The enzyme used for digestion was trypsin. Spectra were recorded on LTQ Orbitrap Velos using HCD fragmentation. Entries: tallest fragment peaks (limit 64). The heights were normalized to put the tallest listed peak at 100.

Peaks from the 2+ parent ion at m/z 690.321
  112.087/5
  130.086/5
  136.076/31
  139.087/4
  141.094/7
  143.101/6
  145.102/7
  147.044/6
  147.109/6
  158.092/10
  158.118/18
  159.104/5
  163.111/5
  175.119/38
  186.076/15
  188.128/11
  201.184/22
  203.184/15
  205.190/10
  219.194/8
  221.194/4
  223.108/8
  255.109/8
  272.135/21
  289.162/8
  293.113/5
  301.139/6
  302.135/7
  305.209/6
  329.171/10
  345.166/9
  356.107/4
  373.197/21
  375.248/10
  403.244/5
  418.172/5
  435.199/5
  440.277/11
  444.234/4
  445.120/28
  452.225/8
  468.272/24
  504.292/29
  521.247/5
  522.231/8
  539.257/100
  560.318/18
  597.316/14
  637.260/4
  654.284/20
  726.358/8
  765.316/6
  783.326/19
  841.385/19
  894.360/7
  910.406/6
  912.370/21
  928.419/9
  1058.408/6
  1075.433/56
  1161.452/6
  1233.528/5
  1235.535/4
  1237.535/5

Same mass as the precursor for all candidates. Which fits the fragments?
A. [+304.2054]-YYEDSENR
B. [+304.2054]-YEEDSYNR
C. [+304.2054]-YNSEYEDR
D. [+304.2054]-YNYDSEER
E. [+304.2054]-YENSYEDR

B ([+304.2054]-YEEDSYNR). In terms of matched b and y ions, the counts are 4 for A, 12 for B, 3 for C, 3 for D and 5 for E.

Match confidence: very high, 99%
Ions assigned: imm(R-NH3) = 112.087 | imm(Y) = 136.076 | y1-NH3 = 158.092 | y1 = 175.119 | y2-NH3 = 272.135 | y2 = 289.162 | whole tag = 305.209 | y3-NH3 = 435.199 | a1 = 440.277 | y3 = 452.225 | b1 = 468.272 | y4-H2O = 521.247 | y4-NH3 = 522.231 | y4 = 539.257 | b2 = 597.316 | y5-NH3 = 637.260 | y5 = 654.284 | b3 = 726.358 | y6-H2O = 765.316 | y6 = 783.326 | b4 = 841.385 | y7-H2O = 894.360 | b5-H2O = 910.406 | y7 = 912.370 | b5 = 928.419